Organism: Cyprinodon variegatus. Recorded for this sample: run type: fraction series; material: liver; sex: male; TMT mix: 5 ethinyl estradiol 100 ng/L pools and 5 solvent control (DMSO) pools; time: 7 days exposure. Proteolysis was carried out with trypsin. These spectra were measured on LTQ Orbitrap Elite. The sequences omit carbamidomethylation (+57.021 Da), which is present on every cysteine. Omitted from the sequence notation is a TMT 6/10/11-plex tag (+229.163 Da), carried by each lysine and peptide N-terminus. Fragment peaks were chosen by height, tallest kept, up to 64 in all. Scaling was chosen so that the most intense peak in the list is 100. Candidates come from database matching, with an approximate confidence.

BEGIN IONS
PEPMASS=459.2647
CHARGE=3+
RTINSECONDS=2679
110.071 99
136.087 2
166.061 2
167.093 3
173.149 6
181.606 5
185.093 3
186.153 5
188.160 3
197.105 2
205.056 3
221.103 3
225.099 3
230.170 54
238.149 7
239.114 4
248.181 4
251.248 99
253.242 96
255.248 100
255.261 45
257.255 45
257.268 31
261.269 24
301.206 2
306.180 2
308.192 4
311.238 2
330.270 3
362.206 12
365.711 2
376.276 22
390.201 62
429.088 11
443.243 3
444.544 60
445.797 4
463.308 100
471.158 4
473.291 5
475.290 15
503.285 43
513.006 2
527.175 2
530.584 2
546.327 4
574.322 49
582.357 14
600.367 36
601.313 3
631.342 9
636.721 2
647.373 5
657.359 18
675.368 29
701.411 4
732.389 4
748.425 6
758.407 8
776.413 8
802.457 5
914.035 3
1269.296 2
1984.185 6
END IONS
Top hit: CLATTHSK
Certainty: almost certain
Modified residues: only the fixed ones
Molecular formula: C53[13C]8H104N14[15N]2O17S
Calculated mass: 1374.7695 Da
Intensity explained: 49%
Cleavages seen: 7 of 7
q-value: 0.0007
Neutral mass: 1374.772 Da
Residues the ladder does not order: none
What each peak is:
110.07: immonium H
197.11: int HS-28
221.10: int TH-18
225.10: int HS
230.17: intact tag
239.11: int TH
362.21: a1
376.28: y1
390.20: b1
463.31: y2
475.29: a2
503.29: b2
546.33: a3
574.32: b3
582.36: y3-18
600.37: y3
647.37: a4
657.36: b4-18
675.37: b4
701.41: y4
748.43: a5
758.41: b5-18
776.41: b5
802.46: y5